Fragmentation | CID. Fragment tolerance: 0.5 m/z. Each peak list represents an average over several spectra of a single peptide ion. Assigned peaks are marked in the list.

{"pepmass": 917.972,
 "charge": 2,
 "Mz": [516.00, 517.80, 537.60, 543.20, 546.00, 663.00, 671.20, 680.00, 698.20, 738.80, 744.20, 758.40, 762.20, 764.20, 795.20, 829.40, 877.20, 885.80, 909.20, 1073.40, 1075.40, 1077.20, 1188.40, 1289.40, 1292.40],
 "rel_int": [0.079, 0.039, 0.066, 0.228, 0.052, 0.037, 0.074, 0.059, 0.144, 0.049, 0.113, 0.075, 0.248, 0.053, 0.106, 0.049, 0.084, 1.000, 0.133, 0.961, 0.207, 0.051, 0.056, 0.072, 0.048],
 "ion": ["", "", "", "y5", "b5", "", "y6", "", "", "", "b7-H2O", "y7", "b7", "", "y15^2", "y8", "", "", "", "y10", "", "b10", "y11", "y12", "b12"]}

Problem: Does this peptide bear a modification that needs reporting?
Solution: Yes, the peptide carries oxidation on M2.

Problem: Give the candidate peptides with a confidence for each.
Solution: VM[+15.9949]LGETDPFASKPGTIR
Certainty: secure
Other candidates: -